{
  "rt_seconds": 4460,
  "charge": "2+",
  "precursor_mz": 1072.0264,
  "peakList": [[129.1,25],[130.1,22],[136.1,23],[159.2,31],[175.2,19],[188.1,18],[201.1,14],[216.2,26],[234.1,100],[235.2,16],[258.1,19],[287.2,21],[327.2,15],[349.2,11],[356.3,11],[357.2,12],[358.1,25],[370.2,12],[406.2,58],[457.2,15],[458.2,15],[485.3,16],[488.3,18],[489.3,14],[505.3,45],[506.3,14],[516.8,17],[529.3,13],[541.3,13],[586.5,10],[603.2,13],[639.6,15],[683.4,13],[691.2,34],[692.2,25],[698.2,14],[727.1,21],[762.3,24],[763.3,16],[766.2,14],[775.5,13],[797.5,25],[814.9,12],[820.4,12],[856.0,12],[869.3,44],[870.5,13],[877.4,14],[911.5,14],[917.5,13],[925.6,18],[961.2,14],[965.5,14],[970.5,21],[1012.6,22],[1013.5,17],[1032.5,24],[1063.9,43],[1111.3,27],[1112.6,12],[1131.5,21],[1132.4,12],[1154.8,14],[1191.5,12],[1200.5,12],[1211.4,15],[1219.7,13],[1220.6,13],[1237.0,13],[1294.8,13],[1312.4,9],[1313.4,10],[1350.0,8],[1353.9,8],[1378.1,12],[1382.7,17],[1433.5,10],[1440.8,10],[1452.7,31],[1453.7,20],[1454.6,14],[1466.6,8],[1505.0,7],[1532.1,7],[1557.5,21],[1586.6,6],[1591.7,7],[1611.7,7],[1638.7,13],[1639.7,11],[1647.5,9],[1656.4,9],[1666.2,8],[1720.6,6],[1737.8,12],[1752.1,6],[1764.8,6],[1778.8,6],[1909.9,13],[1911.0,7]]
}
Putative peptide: VGLRDVNDYVSYAWVGDSK
Conf.: 0.99
Modifications: none
Chemical formula: C96H143N25O31
Calculated monoisotopic mass: 2142.0382 Da
Backbone bonds with an ion: 11 of 18
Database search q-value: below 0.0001
Residues the ladder does not order: V1-D5, V6-D8, S18-K19
Peak labels: 234.1 = y2, 349.2 = y3, 406.2 = y4, 505.3 = y5, 691.2 = y6, 762.3 = y7, 925.6 = y8, 1012.6 = y9, 1111.3 = y10, 541.3 = b5, 869.3 = b8, 1032.5 = b9, 1131.5 = b10, 1452.7 = b13, 1638.7 = b14, 1737.8 = b15, 1909.9 = b17, 1200.5 = b11-18, 1720.6 = b15-17, 129.1 = a2 or y1-18, 1063.9 = precursor-17^2, 136.1 = imm(Y), 159.2 = imm(W), 506.3 = y5 13C, 870.5 = b8 13C, 1013.5 = y9 13C, 1132.4 = b10 13C, 1453.7 = b13 13C, 1639.7 = b14 13C, 1911.0 = b17 13C

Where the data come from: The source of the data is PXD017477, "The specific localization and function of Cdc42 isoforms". The sample was prepared from Homo sapiens. The study asks whether the two splice isoforms of CDC42, the ubiquitous (CDC42u) and the brain isoform (CDC42b), bind different partners. GFP-tagged constitutively active forms of each isoform, and a GFP-only control, were expressed in HEK cells and pulled down with GFP-Trap beads. Co-precipitated proteins were identified by LC-MS/MS with 4 replicates per condition. Recorded for this sample: strain: HEK; material: cell lysate; extract: GFP-Trap immunoprecipitation, on-bead trypsin/LysC digest; time: 2 days after transfection. Enzymatic digestion was performed using trypsin. Setup: Orbitrap Fusion, HCD. The fragment scans are low resolution (about ±0.5 m/z).